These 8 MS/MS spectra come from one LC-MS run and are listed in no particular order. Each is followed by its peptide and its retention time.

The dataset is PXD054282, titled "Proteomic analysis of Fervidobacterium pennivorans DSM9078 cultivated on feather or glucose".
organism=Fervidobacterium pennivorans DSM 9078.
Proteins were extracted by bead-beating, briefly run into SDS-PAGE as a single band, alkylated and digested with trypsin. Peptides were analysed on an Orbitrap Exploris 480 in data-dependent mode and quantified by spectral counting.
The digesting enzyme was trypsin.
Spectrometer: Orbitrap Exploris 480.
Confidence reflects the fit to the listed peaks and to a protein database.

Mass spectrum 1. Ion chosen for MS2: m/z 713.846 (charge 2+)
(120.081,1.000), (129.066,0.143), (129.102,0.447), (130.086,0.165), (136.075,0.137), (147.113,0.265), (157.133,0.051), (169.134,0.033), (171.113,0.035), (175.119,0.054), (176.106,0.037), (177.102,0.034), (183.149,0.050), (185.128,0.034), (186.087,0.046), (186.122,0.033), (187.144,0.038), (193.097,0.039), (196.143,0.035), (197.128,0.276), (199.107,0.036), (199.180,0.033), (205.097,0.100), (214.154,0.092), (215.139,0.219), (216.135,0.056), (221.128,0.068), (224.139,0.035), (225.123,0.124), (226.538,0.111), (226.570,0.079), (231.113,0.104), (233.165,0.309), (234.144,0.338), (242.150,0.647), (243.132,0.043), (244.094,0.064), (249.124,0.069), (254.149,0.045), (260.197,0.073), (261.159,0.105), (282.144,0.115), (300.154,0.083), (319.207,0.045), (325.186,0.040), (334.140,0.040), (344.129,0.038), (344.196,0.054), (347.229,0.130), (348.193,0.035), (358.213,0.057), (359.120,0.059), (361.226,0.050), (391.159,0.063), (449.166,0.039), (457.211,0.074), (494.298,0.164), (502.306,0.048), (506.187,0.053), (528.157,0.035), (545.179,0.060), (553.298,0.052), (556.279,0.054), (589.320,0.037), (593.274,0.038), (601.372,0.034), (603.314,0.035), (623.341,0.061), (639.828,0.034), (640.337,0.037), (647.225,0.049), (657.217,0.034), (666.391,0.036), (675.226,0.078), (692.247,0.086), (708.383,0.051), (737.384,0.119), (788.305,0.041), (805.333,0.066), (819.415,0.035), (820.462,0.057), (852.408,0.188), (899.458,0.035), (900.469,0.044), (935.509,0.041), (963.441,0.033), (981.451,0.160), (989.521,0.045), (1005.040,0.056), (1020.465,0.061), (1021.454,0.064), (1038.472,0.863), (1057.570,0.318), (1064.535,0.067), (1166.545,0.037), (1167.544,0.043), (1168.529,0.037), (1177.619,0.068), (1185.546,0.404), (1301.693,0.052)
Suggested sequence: GALFGEDNEFISK (confidence 0.99)
Identified fragments:
  147.11 y1
  234.14 y2
  347.23 y3
  494.30 y4
  623.34 y5
  737.38 y6
  852.41 y7
  981.45 y8
  1038.47 y9
  1185.55 y10
  593.27 y10²⁺
  129.07 b2
  242.15 b3
  129.10 y1-H2O
  130.09 y1-NH3
  216.14 y2-H2O
  963.44 y8-H2O
  1020.47 y9-H2O
  1021.45 y9-NH3
  224.14 b3-H2O
  214.15 a3
  157.13 AL-CO internal
  177.10 FG-CO internal
  185.13 AL internal
  205.10 FG internal
  233.17 LF-CO internal
  244.09 NE internal
  261.16 LF internal
  334.14 FGE internal
  348.19 FIS internal
  359.12 EDN internal
  391.16 NEF internal
  449.17 FGED internal
  506.19 DNEF internal
  120.08 imm. F
Recorded at 70.5 min

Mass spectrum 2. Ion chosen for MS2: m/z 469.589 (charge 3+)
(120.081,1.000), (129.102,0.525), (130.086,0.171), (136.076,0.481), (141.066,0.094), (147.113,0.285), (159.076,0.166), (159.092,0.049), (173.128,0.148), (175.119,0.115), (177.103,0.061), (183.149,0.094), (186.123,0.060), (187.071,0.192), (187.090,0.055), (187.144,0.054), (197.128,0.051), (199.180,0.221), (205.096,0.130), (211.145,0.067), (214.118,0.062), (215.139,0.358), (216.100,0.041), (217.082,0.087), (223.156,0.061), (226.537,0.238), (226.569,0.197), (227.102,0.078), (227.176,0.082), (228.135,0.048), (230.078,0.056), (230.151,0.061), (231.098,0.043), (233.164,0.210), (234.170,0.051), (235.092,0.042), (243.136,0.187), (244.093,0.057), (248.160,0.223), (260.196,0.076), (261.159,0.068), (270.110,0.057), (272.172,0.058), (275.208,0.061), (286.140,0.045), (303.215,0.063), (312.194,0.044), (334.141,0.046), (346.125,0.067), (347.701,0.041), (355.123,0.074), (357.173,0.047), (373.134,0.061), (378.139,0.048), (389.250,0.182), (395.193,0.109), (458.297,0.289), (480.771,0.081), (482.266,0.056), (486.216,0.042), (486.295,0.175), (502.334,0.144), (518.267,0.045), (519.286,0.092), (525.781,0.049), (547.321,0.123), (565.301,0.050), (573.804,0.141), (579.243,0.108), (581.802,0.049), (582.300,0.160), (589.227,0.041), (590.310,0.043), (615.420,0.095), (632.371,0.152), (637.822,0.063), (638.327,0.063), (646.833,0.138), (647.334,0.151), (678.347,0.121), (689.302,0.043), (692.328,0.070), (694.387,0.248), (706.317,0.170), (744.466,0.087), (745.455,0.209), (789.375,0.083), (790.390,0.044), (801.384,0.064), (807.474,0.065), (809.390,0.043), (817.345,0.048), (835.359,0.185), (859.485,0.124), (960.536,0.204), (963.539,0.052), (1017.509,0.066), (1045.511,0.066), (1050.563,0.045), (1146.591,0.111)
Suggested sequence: IFGETDELINKK (confidence 0.99)
Identified fragments:
  147.11 y1
  275.21 y2
  389.25 y3
  502.33 y4
  615.42 y5
  744.47 y6
  859.49 y7
  960.54 y8
  480.77 y8²⁺
  1146.59 y10
  573.80 y10²⁺
  647.33 y11²⁺
  261.16 b2
  129.10 y1-H2O
  130.09 y1-NH3
  638.33 y11-H2O²⁺
  233.16 a2
  334.14 FGE internal
  346.13 ETD internal
  120.08 imm. F
Recorded at 48.0 min

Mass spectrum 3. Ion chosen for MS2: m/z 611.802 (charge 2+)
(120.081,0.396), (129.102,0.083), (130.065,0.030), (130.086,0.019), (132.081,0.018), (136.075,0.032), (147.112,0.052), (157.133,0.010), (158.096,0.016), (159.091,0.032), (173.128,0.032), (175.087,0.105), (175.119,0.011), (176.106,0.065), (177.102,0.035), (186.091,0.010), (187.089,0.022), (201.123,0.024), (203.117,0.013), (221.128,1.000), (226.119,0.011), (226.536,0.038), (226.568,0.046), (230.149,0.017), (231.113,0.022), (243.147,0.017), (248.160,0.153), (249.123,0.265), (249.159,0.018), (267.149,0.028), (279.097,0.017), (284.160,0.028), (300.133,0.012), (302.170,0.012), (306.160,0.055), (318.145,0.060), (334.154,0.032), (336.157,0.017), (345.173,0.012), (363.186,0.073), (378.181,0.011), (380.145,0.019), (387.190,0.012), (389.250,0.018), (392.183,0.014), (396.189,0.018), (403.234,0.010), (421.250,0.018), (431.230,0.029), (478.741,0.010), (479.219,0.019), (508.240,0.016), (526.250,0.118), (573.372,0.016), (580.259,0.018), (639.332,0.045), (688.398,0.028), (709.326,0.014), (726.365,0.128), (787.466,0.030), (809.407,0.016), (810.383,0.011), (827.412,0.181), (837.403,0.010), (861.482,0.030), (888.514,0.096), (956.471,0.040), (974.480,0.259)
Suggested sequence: TFFTSIYDTK (confidence 0.99)
Identified fragments:
  147.11 y1
  248.16 y2
  363.19 y3
  526.25 y4
  639.33 y5
  726.37 y6
  827.41 y7
  974.48 y8
  249.12 b2
  396.19 b3
  129.10 y1-H2O
  130.09 y1-NH3
  230.15 y2-H2O
  345.17 y3-H2O
  508.24 y4-H2O
  809.41 y7-H2O
  810.38 y7-NH3
  956.47 y8-H2O
  478.74 y8-H2O²⁺
  231.11 b2-H2O
  378.18 b3-H2O
  221.13 a2
  173.13 SI-CO internal
  201.12 SI internal
  279.10 YD internal
  284.16 TSI-H2O internal
  302.17 TSI internal
  318.15 FTS-H2O internal
  336.16 FTS internal
  380.15 YDT internal
  392.18 IYD internal
  120.08 imm. F
  136.08 imm. Y
Another precursor seems to contribute: FWTVDAINKK, charge 2, m/z 611.34; its peaks: b2 334.15, y3 389.25, y5 573.37, y6 688.40, y7 787.47, y8 888.51
Recorded at 70.8 min

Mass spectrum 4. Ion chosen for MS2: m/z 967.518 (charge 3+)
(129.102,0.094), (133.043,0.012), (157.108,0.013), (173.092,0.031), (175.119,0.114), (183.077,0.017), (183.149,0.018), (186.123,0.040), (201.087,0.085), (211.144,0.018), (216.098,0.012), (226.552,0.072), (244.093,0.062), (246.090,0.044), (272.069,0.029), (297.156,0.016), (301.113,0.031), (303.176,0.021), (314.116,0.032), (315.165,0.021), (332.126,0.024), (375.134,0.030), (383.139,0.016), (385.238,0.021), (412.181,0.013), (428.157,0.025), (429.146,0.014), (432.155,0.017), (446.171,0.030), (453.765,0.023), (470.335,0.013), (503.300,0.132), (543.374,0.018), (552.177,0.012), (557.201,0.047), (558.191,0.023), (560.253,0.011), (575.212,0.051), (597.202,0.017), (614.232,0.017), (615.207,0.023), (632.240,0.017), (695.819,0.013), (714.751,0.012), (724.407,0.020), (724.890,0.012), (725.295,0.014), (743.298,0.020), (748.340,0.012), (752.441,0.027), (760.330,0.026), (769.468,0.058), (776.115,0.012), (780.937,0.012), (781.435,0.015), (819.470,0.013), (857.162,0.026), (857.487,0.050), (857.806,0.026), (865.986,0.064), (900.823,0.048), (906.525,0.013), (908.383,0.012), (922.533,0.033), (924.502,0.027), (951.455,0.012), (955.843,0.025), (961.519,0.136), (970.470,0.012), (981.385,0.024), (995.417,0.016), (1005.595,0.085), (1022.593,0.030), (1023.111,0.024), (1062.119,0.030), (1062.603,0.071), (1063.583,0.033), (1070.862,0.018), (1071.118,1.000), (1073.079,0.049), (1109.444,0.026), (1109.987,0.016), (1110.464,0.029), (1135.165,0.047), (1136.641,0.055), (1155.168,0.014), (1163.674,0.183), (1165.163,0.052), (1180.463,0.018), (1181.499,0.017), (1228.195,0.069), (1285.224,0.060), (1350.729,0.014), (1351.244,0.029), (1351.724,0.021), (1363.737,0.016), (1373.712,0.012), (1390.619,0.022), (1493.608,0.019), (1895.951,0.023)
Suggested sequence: EAMNEGKPLSIGLLANAADVHPELVRR (confidence 0.99)
Identified fragments:
  175.12 y1
  543.37 y4
  769.47 y6
  385.24 y6²⁺
  906.53 y7
  453.77 y7²⁺
  1005.60 y8
  503.30 y8²⁺
  780.94 y14²⁺
  865.99 y16²⁺
  922.53 y17²⁺
  1022.59 y19²⁺
  1071.12 y20²⁺
  1135.17 y21²⁺
  1163.67 y22²⁺
  1228.20 y23²⁺
  1285.22 y24²⁺
  1350.73 y25²⁺
  900.82 y25³⁺
  924.50 y26³⁺
  201.09 b2
  332.13 b3
  446.17 b4
  575.21 b5
  632.24 b6
  760.33 b7
  970.47 b9
  1895.95 b19
  1363.74 b26²⁺
  157.11 y1-H2O
  752.44 y6-NH3
  857.49 y16-NH3²⁺
  1062.12 y20-H2O²⁺
  1062.60 y20-NH3²⁺
  1155.17 y22-NH3²⁺
  183.08 b2-H2O
  314.12 b3-H2O
  428.16 b4-H2O
  429.15 b4-NH3
  557.20 b5-H2O
  558.19 b5-NH3
  614.23 b6-H2O
  615.21 b6-NH3
  743.30 b7-NH3
  173.09 a2
  961.52 precursor-H2O³⁺
  183.15 PL-CO internal
  186.12 GK internal
  211.14 PL internal
  216.10 NE-CO internal
  244.09 NE internal
  246.09 MN internal
  297.16 EGK-H2O internal
  301.11 NEG internal
  315.17 EGK internal
  375.13 MNE internal
  432.16 MNEG internal
  781.44 y14²⁺+i
Recorded at 71.1 min

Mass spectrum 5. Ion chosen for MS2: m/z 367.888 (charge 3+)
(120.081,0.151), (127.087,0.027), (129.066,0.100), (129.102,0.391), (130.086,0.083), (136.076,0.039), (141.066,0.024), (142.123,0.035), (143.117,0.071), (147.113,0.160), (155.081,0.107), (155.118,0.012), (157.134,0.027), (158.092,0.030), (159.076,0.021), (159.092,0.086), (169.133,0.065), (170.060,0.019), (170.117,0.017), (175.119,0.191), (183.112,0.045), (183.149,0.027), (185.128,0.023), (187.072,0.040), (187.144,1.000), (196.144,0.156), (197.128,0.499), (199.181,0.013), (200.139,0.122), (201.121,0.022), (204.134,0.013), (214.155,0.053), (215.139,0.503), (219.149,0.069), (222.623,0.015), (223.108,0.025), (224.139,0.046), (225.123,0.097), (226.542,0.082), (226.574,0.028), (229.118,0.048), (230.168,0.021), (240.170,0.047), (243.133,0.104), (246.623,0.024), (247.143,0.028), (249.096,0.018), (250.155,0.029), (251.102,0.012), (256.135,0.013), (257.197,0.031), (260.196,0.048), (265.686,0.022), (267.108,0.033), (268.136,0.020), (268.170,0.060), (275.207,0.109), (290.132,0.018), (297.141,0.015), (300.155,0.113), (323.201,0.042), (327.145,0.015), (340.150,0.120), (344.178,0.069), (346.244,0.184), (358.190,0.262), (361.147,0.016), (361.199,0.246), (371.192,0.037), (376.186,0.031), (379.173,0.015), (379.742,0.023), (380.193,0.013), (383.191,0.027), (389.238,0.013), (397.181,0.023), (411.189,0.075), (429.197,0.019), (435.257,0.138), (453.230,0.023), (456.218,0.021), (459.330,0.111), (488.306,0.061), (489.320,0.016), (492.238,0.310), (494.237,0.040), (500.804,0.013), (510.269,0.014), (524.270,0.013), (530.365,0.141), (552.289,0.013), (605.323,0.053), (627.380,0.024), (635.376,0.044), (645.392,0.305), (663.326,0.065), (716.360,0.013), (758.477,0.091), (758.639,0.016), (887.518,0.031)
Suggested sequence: TLEIDALAKK (confidence 0.99)
Identified fragments:
  147.11 y1
  275.21 y2
  346.24 y3
  459.33 y4
  230.17 y4²⁺
  530.37 y5
  265.69 y5²⁺
  645.39 y6
  323.20 y6²⁺
  758.48 y7
  379.74 y7²⁺
  887.52 y8
  500.80 y9²⁺
  215.14 b2
  344.18 b3
  129.10 y1-H2O
  130.09 y1-NH3
  257.20 y2-H2O
  627.38 y6-H2O
  435.26 y8-H2O²⁺
  197.13 b2-H2O
  187.14 a2
  157.13 AL-CO internal
  159.08 DA-CO internal
  185.13 AL internal
  187.07 DA internal
  200.14 AK internal
  201.12 ID-CO internal
  225.12 LE-H2O internal
  229.12 ID internal
  243.13 LE internal
  300.16 IDA internal
  371.19 DALA internal
  429.20 EIDA internal
Recorded at 42.5 min

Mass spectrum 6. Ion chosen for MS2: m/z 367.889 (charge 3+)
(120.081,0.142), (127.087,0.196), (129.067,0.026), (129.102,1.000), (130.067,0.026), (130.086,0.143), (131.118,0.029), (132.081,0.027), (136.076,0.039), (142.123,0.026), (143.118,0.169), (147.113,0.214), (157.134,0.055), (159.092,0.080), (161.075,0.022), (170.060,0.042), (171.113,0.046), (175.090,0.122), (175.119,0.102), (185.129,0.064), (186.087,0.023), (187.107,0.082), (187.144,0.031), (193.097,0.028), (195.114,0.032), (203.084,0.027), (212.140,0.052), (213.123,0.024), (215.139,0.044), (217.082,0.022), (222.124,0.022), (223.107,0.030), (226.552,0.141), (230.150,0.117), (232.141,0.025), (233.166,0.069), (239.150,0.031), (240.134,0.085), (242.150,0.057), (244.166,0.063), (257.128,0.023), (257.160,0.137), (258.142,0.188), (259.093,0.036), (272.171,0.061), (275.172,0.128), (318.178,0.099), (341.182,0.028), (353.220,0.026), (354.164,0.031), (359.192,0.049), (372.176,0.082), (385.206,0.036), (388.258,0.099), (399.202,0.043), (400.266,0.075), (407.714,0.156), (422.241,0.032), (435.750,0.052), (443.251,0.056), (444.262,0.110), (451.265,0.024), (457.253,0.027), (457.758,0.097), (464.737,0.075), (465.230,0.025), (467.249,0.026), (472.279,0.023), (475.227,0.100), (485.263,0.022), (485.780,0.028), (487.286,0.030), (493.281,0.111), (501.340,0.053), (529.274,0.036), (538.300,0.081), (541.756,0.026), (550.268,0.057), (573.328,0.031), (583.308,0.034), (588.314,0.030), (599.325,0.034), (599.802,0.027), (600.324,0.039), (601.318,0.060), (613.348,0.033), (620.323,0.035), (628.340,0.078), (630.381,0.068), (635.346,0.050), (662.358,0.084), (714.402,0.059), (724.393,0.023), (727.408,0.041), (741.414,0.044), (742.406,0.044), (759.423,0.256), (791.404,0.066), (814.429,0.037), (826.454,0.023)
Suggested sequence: LTKEELIQK (confidence 0.99)
Identified fragments:
  147.11 y1
  275.17 y2
  388.26 y3
  501.34 y4
  630.38 y5
  759.42 y6
  444.26 y7²⁺
  215.14 b2
  472.28 b4
  601.32 b5
  714.40 b6
  129.10 y1-H2O
  130.09 y1-NH3
  257.16 y2-H2O
  258.14 y2-NH3
  613.35 y5-NH3
  741.41 y6-H2O
  742.41 y6-NH3
  435.75 y7-NH3²⁺
  485.78 y8-H2O²⁺
  583.31 b5-H2O
  187.14 a2
  573.33 a5
  341.18 TKE-H2O internal
  354.16 EEL-H2O internal
  359.19 TKE internal
  372.18 EEL internal
  485.26 EELI internal
Recorded at 22.9 min

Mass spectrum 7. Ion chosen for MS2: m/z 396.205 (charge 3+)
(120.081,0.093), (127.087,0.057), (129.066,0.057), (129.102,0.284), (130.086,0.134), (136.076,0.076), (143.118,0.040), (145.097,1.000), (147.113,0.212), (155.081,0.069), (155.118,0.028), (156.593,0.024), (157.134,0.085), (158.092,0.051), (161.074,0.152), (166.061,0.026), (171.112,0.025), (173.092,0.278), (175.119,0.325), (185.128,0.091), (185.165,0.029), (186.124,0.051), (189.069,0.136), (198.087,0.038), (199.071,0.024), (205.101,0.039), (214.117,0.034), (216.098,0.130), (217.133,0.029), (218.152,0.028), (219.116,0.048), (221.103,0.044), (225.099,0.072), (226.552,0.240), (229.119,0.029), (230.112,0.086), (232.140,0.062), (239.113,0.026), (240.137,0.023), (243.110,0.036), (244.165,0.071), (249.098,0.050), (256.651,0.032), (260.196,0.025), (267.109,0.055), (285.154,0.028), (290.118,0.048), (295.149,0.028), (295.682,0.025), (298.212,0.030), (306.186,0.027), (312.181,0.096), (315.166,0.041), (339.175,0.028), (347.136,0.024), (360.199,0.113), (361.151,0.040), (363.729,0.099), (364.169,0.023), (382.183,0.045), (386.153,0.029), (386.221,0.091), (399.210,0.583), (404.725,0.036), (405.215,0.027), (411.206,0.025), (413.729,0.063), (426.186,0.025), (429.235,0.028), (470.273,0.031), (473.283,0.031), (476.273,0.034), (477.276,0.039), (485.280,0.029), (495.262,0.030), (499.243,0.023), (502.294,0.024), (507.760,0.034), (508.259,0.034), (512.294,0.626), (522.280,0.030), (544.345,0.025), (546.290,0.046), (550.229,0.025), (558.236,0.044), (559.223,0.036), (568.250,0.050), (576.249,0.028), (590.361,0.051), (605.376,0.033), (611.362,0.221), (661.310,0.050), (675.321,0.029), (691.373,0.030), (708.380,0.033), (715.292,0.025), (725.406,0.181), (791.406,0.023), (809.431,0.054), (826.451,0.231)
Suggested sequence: TAGMTNVISHR (confidence 0.99)
Identified fragments:
  175.12 y1
  312.18 y2
  156.59 y2²⁺
  399.21 y3
  512.29 y4
  256.65 y4²⁺
  611.36 y5
  306.19 y5²⁺
  725.41 y6
  826.45 y7
  413.73 y7²⁺
  507.76 y9²⁺
  173.09 b2
  230.11 b3
  361.15 b4
  576.25 b6
  675.32 b7
  158.09 y1-NH3
  295.15 y2-NH3
  382.18 y3-NH3
  495.26 y4-NH3
  708.38 y6-NH3
  809.43 y7-NH3
  404.73 y7-H2O²⁺
  405.22 y7-NH3²⁺
  499.24 y9-NH3²⁺
  155.08 b2-H2O
  558.24 b6-H2O
  559.22 b6-NH3
  145.10 a2
  129.07 AG internal
  161.07 GM-CO internal
  186.12 NV-CO internal
  189.07 GM internal
  198.09 TN-H2O internal
  214.12 NV internal
  216.10 TN internal
  225.10 SH internal
  290.12 GMT internal
  315.17 TNV internal
  347.14 MTN internal
  508.26 y9²⁺+i
Another precursor seems to contribute: EHPFGM(ox)IQGR, charge 3, m/z 396.53; its peaks: y2 232.14, b2 267.11, y3 360.20, y4 473.28, b5 568.25, b6 715.29
Recorded at 24.7 min

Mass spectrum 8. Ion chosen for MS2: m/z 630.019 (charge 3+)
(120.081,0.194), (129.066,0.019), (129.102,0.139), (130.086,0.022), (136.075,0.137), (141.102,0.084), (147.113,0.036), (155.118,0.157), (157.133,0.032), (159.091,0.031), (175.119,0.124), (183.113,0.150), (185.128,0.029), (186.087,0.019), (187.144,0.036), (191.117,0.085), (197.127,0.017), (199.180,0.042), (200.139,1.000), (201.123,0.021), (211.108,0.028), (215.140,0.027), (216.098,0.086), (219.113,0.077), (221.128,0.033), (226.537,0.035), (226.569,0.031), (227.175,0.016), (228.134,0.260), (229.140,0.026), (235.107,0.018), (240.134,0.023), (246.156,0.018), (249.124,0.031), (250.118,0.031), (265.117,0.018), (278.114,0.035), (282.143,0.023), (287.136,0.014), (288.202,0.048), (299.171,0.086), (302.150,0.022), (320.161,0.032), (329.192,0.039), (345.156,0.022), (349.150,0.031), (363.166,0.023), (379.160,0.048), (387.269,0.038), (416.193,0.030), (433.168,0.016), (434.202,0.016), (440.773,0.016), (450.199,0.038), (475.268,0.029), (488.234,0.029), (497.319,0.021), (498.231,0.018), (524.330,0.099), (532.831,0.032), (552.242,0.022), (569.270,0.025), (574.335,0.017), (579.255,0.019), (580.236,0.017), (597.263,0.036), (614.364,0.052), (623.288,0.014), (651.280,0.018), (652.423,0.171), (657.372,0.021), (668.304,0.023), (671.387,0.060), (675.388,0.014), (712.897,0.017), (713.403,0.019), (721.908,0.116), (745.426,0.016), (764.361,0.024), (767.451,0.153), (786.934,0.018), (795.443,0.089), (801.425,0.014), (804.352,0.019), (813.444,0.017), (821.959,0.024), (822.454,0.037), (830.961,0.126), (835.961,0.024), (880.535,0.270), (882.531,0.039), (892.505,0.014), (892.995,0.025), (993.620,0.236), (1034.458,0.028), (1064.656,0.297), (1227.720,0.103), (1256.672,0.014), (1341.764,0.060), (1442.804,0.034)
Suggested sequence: NIAFTNYAILDKHVLR (confidence 0.99)
Identified fragments:
  175.12 y1
  288.20 y2
  387.27 y3
  524.33 y4
  652.42 y5
  767.45 y6
  880.54 y7
  440.77 y7²⁺
  993.62 y8
  1064.66 y9
  532.83 y9²⁺
  1227.72 y10
  614.36 y10²⁺
  1341.76 y11
  671.39 y11²⁺
  1442.80 y12
  721.91 y12²⁺
  795.44 y13²⁺
  830.96 y14²⁺
  228.13 b2
  299.17 b3
  712.90 y12-H2O²⁺
  786.93 y13-NH3²⁺
  821.96 y14-H2O²⁺
  822.45 y14-NH3²⁺
  211.11 b2-NH3
  282.14 b3-NH3
  200.14 a2
  157.13 IA-CO internal
  185.13 IA internal
  191.12 AF-CO internal
  199.18 IL-CO internal
  216.10 TN internal
  219.11 AF internal
  221.13 FT-CO internal
  227.18 IL internal
  235.11 YA internal
  249.12 FT internal
  250.12 NY-CO internal
  278.11 NY internal
  302.15 AFT-H2O internal
  320.16 AFT internal
  345.16 FTN-H2O internal
  349.15 NYA internal
  363.17 FTN internal
  379.16 TNY internal
  434.20 AFTN internal
  450.20 TNYA internal
  120.08 imm. F
  136.08 imm. Y
  713.40 y12-H2O²⁺+i
Recorded at 65.7 min